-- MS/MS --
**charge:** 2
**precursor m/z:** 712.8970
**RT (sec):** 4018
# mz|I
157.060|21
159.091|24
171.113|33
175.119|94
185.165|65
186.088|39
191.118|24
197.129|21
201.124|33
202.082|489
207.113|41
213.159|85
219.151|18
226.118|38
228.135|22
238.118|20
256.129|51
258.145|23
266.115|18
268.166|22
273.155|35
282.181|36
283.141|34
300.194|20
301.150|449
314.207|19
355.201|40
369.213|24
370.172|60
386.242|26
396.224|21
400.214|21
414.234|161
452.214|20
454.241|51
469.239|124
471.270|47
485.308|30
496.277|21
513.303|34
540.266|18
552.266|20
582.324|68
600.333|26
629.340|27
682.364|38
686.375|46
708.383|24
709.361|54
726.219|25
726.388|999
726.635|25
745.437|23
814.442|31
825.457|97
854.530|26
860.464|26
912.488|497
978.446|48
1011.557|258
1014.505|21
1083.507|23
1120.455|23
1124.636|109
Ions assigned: 175.12 [y1 +R], 471.27 [y4 +PQA], 629.34 [y6 +GT], 726.39 [y7 +P], 825.46 [y8 +V], 912.49 [y9 +S], 1011.56 [y10 +V], 1124.64 [y11 +L], 202.08 [b2 +SN], 301.15 [b3 +V], 414.23 [b4 +L], 513.30 [b5 +V], 600.33 [b6 +S], 454.24 [y4-NH3], 708.38 [y7-H2O], 709.36 [y7-NH3], 283.14 [b3-H2O], 396.22 [b4-H2O], 496.28 [b5-NH3], 582.32 [b6-H2O], 273.16 [a3], 386.24 [a4], 485.31 [a5], 185.17 [int(VL-CO)], 197.13 [int(VP)], 213.16 [int(VL)], 226.12 [int(PQ)], 238.12 [int(PGT-H2O)], 256.13 [int(PGT)]
Possible peptides:
  SNVLVSVPGTPQAR: high
Modified residues: none | Formula: C61H105N19O20 | Calculated monoisotopic mass: 1423.7783 Da | Precursor error: +0.8 ppm | Intensity explained: 79% | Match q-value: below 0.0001 | Species: Cupriavidus metallidurans | Precursor neutral mass: 1423.779 Da | Order not shown by the fragments: S1-N2, G9-T10, P11-A13

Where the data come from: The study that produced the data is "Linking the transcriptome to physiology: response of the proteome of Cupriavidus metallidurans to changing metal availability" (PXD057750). Sample organism: Cupriavidus metallidurans CH34. Sample conditions: medium: Tris-buffered mineral salt medium with sodium gluconate. The peptides result from digestion with trypsin. Fragment spectra were generated by HCD and measured on Orbitrap Exploris 480.